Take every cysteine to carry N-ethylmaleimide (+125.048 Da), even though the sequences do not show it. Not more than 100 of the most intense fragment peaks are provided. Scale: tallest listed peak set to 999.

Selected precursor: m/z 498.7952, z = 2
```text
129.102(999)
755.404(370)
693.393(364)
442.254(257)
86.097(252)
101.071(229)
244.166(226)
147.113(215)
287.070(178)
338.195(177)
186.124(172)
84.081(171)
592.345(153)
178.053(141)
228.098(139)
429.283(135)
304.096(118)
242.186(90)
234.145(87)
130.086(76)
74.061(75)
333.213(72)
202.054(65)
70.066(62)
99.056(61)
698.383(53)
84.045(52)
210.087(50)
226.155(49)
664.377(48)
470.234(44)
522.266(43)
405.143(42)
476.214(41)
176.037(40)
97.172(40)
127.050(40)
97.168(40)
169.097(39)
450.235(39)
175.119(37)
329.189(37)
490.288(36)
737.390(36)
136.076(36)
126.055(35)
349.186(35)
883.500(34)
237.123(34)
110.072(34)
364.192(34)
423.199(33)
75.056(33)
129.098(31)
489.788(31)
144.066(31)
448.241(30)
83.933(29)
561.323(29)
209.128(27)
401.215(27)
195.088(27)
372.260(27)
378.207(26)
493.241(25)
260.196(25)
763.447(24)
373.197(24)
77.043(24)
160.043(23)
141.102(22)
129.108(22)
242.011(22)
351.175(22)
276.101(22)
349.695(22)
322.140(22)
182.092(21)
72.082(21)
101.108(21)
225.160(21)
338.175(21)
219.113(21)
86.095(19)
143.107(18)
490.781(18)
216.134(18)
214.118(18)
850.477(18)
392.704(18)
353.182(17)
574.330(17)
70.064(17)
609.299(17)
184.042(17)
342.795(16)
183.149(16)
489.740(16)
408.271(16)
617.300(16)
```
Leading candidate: IKGHIDVSK
Estimated confidence: very high, 99%
Share of listed intensity explained: 44% | Bonds covered: 8 of 8 | Organism: Drosophila melanogaster
Explained peaks: 147.11: y1; 234.15: y2; 333.21: y3; 448.24: y4; 561.32: y5; 698.38: y6; 349.70: y6++; 755.40: y7; 378.21: y7++; 883.50: y8; 442.25: y8++; 242.19: b2; 664.38: b6; 763.45: b7; 850.48: b8; 129.10: y1-H2O; 130.09: y1-NH3; 216.13: y2-H2O; 737.39: y7-H2O; 225.16: b2-NH3; 489.79: parent-H2O++; 423.20: internal-GHID; 72.08: immonium V; 84.08: immonium K-NH3; 86.10: immonium L/I; 101.11: immonium K; 110.07: immonium H; 490.29: parent-H2O++ isotope

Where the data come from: The specimen is from Drosophila melanogaster. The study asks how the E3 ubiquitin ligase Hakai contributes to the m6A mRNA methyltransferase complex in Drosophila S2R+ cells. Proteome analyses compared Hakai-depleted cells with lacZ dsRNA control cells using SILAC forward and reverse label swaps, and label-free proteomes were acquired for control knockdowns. The digesting enzyme was trypsin. Fragment spectra were generated by HCD and measured on Q Exactive Plus.